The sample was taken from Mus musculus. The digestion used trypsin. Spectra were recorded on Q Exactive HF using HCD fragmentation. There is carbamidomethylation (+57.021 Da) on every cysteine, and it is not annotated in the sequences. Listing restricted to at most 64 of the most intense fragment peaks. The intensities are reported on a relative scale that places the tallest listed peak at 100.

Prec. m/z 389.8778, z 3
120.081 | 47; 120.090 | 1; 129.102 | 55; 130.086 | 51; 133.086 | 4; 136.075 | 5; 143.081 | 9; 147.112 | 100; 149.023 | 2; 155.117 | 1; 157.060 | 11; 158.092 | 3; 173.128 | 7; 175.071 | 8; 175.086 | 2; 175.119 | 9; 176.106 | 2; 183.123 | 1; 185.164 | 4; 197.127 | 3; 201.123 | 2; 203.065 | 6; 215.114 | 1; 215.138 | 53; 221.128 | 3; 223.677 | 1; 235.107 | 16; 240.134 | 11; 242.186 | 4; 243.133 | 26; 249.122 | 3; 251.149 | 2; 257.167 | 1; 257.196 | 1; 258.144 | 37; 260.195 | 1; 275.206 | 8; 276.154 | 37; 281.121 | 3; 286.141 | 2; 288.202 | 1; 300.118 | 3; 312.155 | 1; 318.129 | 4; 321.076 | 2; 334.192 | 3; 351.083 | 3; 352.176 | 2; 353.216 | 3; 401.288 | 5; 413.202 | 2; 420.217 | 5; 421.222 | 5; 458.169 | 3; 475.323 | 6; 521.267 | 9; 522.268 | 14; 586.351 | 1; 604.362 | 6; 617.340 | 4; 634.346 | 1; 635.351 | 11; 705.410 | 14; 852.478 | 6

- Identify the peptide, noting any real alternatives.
  LSDFTESLKK
Confidence: 0.99

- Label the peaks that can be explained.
  120.08 (immonium F), 129.10 (y(1)-H2O), 130.09 (y(1)-NH3), 147.11 (y(1)), 173.13 (a(2)), 201.12 (b(2)), 257.20 (y(2)-H2O), 275.21 (y(2)), 300.12 (internal TES-H2O), 318.13 (internal TES), 475.32 (y(4)), 586.35 (y(5)-H2O), 604.36 (y(5)), 705.41 (y(6)), 852.48 (y(7))

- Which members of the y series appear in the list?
  y1, y2, y4, y5, y6 and y7.